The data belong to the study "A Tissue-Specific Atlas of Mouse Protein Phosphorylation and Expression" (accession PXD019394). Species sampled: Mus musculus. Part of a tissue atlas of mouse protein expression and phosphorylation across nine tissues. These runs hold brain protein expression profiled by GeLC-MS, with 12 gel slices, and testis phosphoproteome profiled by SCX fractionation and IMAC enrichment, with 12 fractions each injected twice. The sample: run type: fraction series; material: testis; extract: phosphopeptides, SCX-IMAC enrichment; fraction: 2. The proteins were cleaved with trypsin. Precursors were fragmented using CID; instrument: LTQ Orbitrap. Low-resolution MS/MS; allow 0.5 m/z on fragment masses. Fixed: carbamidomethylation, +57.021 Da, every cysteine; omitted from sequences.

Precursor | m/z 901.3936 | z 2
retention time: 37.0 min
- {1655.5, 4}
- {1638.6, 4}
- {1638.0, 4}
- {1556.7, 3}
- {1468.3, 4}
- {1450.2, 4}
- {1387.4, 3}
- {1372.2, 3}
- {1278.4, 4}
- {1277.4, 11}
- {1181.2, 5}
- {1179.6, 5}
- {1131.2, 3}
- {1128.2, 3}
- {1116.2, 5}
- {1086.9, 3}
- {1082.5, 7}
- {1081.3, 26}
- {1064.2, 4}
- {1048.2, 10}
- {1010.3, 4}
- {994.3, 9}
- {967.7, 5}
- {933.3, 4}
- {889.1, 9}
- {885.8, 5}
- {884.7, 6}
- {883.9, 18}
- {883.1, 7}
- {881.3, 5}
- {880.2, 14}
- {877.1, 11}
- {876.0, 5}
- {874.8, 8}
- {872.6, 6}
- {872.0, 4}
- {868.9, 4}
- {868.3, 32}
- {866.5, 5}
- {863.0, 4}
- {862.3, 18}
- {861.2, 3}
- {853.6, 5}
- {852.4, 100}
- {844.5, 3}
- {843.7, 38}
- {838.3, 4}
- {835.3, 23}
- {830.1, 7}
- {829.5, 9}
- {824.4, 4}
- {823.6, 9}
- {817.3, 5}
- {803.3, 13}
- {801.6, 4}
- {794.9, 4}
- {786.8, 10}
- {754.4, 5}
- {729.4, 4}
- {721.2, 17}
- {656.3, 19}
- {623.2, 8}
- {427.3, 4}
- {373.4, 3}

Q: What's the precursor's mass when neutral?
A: From (m/z − 1.00728) × 2 we get 1800.773 Da.

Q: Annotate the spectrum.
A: 427.3 -> b4-H3PO4; 623.2 -> b6-H3PO4; 656.3 -> y6; 721.2 -> b6; 786.8 -> y14²⁺; 852.4 -> precursor-H3PO4²⁺; 862.3 -> y8-H2O; 880.2 -> y8; 994.3 -> y9; 1048.2 -> b10-H3PO4; 1081.3 -> y10; 1128.2 -> b10-H2O; 1179.6 -> y12-H3PO4; 1277.4 -> y12; 1278.4 -> y12 13C; 1372.2 -> b12; 1387.4 -> b13-H3PO4; 1468.3 -> b13-NH3; 1638.6 -> b15-NH3; 1655.5 -> b15

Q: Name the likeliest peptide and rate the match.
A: TQQS[+79.9663]PVSNGS[+79.9663]PELGIK
Estimated confidence: high, 90%
Other contenders: T[+79.9663]QQSPVSNGS[+79.9663]PELGIK (very low, 5%)

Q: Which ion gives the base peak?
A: m/z 852.4, ion precursor-H3PO4²⁺, the whole peptide after loss of phosphoric acid.